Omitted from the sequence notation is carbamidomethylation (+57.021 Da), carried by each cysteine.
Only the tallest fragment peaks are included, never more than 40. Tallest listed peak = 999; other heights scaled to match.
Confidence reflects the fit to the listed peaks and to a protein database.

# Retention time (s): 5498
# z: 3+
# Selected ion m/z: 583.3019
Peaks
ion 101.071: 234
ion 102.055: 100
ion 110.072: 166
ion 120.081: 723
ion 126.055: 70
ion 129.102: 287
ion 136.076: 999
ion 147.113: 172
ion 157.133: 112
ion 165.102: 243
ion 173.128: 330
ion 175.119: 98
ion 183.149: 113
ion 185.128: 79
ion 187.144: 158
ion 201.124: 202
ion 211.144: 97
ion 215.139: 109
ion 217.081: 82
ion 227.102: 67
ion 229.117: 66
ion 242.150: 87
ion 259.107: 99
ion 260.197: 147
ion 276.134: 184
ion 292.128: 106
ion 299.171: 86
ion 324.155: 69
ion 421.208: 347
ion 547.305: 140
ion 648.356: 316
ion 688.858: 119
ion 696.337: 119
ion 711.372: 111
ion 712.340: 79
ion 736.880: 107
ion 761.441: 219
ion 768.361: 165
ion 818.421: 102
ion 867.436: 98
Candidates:
- FQPPPEYQLTASELK (99%)
Calculated mass: 1746.8829 Da | Mass error: +0.6 ppm | Bonds covered: 7 of 14 | Organism: Mus musculus
Labelled peaks:
101.071: immonium Q
102.055: immonium E
120.081: immonium F
129.102: y(1)-H2O
136.076: immonium Y
147.113: y(1)
187.144: int. LT-CO
215.139: int. LT
217.081: int. SE
227.102: int. PE
242.150: int. QL
259.107: b(2)-NH3
260.197: y(2)
276.134: b(2)
292.128: int. YQ
324.155: int. PPE
421.208: int. PPPE
547.305: y(5)
648.356: y(6)
696.337: b(6)
736.880: y(13)++
761.441: y(7)

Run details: Biological source: Mus musculus. Experimental condition: strain: E14 embryonic stem cells; material: nuclear extract; genotype: endogenous N-terminal FLAG-HA-tagged Kat6b; treatment: FLAG affinity purification, bait KAT6B; extract: anti-FLAG pull-down eluate, in-gel trypsin digest. The digesting enzyme was trypsin. Instrument: Orbitrap Fusion Lumos; fragmentation: HCD.